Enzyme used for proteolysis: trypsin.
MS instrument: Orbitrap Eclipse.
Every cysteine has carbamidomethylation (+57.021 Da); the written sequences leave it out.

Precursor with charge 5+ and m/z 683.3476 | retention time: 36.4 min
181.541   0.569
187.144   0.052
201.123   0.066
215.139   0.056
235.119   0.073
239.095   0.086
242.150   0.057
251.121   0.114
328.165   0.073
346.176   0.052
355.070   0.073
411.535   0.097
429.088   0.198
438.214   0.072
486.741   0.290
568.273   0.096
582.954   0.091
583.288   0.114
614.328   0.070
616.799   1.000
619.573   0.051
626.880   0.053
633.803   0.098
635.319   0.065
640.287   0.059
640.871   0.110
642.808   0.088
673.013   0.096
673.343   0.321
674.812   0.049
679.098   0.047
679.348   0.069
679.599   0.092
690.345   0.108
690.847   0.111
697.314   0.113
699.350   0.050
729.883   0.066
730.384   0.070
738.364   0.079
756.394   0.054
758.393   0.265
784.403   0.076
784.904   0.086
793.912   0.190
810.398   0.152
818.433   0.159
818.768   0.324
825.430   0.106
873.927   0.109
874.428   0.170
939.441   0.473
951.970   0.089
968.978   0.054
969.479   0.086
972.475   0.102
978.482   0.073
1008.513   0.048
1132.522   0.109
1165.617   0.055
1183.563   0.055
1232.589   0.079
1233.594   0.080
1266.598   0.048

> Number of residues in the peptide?
It has 30 residues.

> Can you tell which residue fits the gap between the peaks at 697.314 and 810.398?
The gap amounts to 113.084; the matching residue is leucine or isoleucine (L/I) at residue mass 113.084.

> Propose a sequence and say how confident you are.
DTTHLEIEPFTLLGVCAGLIPYPHHNQSPR
How sure: 99%

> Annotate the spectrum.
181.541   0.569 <?>
187.144   0.052 <internal-TL-CO>
201.123   0.066 <?>
215.139   0.056 <internal-TL>
235.119   0.073 <internal-PH>
239.095   0.086 <?>
242.150   0.057 <internal-AGL>
251.121   0.114 <?>
328.165   0.073 <internal-PFT-H2O>
346.176   0.052 <internal-PFT>
355.070   0.073 <?>
411.535   0.097 <y10 3+>
429.088   0.198 <?>
438.214   0.072 <y7 2+>
486.741   0.290 <y8 2+>
568.273   0.096 <b5>
582.954   0.091 <y15 3+>
583.288   0.114 <y5-H2O>
614.328   0.070 <?>
616.799   1.000 <y10 2+>
619.573   0.051 <?>
626.880   0.053 <?>
633.803   0.098 <b11-H2O 2+>
635.319   0.065 <?>
640.287   0.059 <?>
640.871   0.110 <?>
642.808   0.088 <b11 2+>
673.013   0.096 <?>
673.343   0.321 <y11 2+>
674.812   0.049 <?>
679.098   0.047 <?>
679.348   0.069 <?>
679.599   0.092 <?>
690.345   0.108 <b12-H2O 2+>
690.847   0.111 <b12-H2O 2+ 13C>
697.314   0.113 <b6>
699.350   0.050 <b12 2+>
729.883   0.066 <y12 2+>
730.384   0.070 <y12 2+ 13C>
738.364   0.079 <y6>
756.394   0.054 <?>
758.393   0.265 <y13 2+>
784.403   0.076 <b14 2+>
784.904   0.086 <y14-H2O 2+>
793.912   0.190 <y14 2+>
810.398   0.152 <b7>
818.433   0.159 <?>
818.768   0.324 <?>
825.430   0.106 <y22 3+>
873.927   0.109 <y15 2+>
874.428   0.170 <y15 2+ 13C>
939.441   0.473 <b8>
951.970   0.089 <y17 2+>
968.978   0.054 <b18-H2O 2+>
969.479   0.086 <b18-H2O 2+ 13C>
972.475   0.102 <y8>
978.482   0.073 <?>
1008.513   0.048 <y18 2+>
1132.522   0.109 <?>
1165.617   0.055 <?>
1183.563   0.055 <b10>
1232.589   0.079 <y10>
1233.594   0.080 <y10 13C>
1266.598   0.048 <b11-H2O>

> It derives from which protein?
DNA-directed RNA polymerase III subunit RPC2 (POLR3B, Q9NW08), residues 653 to 682.

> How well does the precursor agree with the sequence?
The calculated m/z is 683.3480, so the error is -0.5 ppm.